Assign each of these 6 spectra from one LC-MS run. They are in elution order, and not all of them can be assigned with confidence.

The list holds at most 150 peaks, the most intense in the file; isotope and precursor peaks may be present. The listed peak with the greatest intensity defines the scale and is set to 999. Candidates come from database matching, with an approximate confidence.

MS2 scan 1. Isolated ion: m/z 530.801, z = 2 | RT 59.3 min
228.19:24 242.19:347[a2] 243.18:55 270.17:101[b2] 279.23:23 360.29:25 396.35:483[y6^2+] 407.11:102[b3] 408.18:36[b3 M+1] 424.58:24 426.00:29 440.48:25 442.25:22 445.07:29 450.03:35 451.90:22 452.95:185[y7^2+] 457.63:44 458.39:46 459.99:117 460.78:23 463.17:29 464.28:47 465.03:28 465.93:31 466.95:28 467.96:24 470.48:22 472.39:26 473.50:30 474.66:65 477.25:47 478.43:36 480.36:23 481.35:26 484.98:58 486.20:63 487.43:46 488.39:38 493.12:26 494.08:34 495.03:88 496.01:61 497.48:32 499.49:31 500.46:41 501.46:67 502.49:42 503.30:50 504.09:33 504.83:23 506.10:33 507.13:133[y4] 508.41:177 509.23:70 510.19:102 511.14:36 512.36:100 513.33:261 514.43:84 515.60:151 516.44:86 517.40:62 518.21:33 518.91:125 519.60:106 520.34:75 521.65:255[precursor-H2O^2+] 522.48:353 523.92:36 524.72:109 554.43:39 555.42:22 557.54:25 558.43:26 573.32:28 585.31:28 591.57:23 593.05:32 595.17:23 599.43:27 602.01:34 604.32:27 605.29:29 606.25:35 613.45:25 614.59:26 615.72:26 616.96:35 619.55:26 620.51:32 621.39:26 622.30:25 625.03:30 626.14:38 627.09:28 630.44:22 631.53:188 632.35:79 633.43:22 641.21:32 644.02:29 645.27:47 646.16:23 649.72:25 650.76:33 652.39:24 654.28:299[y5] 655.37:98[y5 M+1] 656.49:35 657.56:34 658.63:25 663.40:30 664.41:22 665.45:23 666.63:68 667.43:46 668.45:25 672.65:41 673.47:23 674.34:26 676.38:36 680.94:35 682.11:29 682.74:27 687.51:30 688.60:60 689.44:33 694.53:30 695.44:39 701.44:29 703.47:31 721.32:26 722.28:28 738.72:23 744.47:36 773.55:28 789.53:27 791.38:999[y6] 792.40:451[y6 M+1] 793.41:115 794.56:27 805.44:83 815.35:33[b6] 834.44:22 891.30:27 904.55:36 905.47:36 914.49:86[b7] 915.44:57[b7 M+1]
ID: (+57.02)-VLHFFNVK
Match confidence: favoured

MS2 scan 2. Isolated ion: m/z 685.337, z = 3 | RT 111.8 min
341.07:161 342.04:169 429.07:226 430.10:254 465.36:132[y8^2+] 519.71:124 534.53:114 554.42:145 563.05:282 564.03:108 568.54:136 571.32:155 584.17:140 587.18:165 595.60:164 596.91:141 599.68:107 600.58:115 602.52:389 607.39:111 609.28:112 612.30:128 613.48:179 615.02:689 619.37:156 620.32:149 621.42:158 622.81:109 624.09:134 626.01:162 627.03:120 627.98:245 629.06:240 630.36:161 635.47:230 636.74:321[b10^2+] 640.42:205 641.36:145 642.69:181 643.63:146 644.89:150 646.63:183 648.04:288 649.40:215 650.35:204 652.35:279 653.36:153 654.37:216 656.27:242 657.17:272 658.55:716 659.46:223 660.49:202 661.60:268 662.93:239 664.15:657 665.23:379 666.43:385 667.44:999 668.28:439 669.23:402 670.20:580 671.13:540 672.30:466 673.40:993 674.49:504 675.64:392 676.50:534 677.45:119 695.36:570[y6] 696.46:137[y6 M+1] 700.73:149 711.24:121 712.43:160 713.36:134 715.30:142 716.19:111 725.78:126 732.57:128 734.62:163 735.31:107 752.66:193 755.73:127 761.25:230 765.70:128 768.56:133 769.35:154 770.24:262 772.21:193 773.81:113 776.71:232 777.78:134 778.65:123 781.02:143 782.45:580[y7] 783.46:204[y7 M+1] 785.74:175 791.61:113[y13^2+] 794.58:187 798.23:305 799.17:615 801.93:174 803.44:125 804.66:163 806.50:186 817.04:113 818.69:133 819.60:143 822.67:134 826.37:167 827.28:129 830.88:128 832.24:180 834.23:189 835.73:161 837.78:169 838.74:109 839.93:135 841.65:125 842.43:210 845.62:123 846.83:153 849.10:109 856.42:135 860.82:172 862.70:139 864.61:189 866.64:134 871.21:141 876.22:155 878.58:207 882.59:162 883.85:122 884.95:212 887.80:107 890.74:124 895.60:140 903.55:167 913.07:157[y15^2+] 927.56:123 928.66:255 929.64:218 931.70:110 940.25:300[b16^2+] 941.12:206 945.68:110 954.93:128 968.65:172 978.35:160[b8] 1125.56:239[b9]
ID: (+57.02)-ATENDIYNFFSPLNPVR
Match confidence: outside chance

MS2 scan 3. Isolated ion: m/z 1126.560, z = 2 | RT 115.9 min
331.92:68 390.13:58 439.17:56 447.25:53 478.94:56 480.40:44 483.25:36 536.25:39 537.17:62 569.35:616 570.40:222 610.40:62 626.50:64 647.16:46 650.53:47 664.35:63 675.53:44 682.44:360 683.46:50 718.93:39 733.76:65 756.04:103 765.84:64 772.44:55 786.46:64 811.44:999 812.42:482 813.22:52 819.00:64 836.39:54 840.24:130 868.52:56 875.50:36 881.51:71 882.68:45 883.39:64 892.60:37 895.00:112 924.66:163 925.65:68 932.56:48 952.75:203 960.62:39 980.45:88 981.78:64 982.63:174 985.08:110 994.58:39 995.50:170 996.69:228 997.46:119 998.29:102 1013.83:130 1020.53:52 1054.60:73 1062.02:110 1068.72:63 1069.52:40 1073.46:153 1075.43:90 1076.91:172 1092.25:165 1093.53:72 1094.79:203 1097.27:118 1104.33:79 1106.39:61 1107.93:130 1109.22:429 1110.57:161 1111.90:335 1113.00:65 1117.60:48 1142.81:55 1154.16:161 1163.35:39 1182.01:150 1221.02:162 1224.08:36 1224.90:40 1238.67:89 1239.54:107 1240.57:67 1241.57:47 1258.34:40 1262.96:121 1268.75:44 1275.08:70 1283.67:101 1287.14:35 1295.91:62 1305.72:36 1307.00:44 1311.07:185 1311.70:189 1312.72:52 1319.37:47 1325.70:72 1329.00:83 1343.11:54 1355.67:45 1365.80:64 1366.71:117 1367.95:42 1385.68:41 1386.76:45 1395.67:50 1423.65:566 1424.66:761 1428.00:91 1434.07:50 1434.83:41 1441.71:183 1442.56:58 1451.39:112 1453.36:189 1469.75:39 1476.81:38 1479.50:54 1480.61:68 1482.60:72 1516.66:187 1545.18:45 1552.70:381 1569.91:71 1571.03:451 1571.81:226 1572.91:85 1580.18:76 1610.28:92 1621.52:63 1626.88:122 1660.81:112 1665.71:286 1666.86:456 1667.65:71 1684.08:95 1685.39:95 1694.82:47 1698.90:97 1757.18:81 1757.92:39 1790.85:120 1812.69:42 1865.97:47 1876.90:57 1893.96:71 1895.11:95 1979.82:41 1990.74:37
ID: no confident match

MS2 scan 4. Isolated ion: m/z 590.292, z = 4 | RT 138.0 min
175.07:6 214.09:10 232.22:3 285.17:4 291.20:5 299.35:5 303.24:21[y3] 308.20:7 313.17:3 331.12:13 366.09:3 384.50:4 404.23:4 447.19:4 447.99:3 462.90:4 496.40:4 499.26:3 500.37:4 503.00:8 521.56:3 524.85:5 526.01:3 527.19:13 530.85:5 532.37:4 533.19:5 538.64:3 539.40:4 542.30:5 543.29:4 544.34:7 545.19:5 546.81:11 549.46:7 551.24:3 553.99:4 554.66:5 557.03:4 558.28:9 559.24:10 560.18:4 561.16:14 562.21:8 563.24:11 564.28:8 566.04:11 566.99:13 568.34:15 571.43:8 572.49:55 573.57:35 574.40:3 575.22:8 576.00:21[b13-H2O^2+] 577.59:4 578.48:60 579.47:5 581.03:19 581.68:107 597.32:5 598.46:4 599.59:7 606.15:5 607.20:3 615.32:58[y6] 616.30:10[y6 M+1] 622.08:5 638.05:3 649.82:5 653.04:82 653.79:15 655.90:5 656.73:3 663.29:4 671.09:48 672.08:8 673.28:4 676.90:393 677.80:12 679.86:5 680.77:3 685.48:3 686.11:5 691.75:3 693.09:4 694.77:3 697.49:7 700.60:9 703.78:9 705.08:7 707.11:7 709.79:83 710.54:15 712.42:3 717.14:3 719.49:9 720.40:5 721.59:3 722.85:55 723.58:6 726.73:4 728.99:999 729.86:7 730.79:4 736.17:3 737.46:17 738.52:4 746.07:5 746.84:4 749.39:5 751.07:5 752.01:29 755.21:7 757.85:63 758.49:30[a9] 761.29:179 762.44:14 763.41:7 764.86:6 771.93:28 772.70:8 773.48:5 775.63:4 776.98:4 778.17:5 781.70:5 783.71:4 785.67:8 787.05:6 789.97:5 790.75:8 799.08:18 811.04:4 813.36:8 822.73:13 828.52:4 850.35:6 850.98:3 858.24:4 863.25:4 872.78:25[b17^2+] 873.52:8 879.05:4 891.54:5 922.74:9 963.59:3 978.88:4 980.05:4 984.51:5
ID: SSGVALSIAVGLLEC(+57.02)TFPNTGAR, carrying a calcium ion in place of two protons (+37.947 Da) at an undetermined site
Match confidence: uncertain

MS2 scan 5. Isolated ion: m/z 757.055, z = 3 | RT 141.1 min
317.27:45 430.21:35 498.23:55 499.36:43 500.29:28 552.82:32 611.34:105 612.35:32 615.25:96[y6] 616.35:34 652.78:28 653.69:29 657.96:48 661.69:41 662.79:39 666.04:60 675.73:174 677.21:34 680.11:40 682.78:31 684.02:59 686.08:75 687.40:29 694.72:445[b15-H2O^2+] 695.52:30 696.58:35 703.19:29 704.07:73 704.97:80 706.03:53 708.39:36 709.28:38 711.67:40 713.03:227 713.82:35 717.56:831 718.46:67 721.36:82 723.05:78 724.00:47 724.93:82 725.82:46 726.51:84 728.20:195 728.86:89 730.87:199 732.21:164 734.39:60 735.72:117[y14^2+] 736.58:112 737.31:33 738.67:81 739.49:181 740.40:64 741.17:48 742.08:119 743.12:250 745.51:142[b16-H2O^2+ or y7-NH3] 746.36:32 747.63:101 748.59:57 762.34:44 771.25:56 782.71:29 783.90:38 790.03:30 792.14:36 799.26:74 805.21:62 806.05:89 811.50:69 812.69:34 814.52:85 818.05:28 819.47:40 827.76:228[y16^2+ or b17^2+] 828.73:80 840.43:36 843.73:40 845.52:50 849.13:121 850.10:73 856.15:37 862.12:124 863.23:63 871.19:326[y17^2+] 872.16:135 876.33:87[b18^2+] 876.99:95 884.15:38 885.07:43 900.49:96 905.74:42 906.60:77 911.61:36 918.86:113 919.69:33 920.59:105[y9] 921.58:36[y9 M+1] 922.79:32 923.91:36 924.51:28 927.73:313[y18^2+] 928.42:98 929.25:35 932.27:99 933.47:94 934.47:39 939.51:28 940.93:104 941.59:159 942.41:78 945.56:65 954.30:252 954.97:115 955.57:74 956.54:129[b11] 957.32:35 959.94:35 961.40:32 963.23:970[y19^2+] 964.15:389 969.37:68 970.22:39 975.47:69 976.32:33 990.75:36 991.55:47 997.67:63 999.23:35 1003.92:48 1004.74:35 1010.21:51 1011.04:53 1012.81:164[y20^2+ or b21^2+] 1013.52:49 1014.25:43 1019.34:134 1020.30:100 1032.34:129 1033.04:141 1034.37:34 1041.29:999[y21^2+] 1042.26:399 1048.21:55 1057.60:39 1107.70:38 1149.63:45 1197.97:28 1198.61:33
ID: STGVALSIAVGLLEGTFPNTGAR + a calcium ion in place of two protons (+37.947 Da) (site open)
Match confidence: probable

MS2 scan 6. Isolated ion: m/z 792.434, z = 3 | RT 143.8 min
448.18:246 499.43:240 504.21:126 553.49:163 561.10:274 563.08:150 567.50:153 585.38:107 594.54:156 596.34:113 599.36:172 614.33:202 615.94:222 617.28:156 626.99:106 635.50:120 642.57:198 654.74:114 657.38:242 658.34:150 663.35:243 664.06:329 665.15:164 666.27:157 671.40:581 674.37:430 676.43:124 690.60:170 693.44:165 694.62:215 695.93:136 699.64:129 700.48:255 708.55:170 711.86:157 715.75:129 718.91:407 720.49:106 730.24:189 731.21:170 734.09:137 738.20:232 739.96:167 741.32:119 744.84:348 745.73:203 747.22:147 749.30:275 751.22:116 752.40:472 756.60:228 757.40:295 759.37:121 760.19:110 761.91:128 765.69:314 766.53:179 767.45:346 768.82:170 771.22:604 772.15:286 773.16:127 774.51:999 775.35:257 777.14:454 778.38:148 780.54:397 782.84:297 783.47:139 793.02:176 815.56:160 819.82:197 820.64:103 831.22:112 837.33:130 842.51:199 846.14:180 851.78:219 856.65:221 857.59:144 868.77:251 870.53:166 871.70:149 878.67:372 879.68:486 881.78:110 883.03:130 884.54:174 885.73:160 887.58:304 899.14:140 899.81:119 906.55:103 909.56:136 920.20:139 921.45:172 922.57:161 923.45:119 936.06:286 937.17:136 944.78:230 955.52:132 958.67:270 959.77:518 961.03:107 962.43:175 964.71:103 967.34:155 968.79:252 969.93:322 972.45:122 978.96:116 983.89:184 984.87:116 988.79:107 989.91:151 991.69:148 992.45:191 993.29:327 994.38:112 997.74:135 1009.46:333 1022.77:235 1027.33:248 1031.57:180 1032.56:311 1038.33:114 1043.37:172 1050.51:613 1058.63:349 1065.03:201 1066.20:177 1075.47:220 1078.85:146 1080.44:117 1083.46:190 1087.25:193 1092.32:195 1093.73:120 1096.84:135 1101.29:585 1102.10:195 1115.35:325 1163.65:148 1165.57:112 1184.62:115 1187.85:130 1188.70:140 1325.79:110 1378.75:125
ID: not identified

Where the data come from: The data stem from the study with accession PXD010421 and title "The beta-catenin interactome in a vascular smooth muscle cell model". This one is from Rattus norvegicus. Conditions of this sample: strain: A10 (ATCC CRL-1476); material: aortic vascular smooth muscle cells; medium: high glucose DMEM with 10% fetal bovine serum; treatment: rabbit serum control pull-down; extract: immunoprecipitate eluate. Proteolytic enzyme: trypsin. Note that the data were acquired on LTQ Orbitrap Elite with CID fragmentation. Fragment masses are of low resolution, good to about 0.5 m/z.